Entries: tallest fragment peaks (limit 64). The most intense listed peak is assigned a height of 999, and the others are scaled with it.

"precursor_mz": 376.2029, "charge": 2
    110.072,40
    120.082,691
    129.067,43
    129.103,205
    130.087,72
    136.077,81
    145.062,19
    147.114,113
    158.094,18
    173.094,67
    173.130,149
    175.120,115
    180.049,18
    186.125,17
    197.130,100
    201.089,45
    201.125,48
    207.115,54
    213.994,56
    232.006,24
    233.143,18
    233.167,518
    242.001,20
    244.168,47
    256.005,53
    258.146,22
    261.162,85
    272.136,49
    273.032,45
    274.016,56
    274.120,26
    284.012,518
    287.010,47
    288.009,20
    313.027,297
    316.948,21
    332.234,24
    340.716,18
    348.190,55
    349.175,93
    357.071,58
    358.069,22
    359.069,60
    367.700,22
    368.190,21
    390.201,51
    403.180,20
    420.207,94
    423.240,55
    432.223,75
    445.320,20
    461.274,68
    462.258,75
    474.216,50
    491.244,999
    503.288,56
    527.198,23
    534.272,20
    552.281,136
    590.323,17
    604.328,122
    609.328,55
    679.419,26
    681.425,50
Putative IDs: {"FIAMNR": "fairly confident"}
Formula: C33H54N10O8S; Monoisotopic mass: 750.3847 Da; Precursor error: +8.7 ppm; Bond coverage: 4 of 5; Observed mass: 750.391 Da; Residues whose order the peaks leave open: M4-N5
Ion assignments: y1 (175.120), y3 (420.207), y4 (491.244), y5 (604.328), b2 (261.162), y1-NH3 (158.094), y2-NH3 (272.136), y3-NH3 (403.180), y4-NH3 (474.216), a2 (233.167), imm(F) (120.082)

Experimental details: This one is from Homo sapiens. Proteolysis was carried out with trypsin. Fragmentation was done with HCD.